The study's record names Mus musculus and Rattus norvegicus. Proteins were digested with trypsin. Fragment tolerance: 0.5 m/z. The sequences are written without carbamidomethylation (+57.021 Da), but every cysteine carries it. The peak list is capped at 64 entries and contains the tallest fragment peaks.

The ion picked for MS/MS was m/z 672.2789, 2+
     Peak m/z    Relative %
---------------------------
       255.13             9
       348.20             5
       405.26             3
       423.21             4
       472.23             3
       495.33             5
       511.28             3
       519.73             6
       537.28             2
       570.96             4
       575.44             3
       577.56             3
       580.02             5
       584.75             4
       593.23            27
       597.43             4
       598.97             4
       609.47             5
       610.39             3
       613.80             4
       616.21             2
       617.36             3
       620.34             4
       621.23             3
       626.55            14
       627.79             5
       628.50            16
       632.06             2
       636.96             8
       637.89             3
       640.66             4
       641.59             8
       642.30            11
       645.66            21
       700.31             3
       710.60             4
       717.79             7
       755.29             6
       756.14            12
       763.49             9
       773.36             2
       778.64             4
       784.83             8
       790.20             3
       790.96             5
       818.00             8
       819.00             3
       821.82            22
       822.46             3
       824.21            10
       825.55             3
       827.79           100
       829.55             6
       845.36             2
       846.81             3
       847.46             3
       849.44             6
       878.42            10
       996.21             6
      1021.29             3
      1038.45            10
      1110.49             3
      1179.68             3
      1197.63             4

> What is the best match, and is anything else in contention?
ASFCDHMFNSK, 99%

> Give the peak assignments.
348.20 = y3, 495.33 = y4, 593.23 = y9^2+, 626.55 = y5, 700.31 = b6-H2O, 763.49 = y6, 849.44 = b7, 878.42 = y7, 1038.45 = y8, 1110.49 = b9, 1197.63 = b10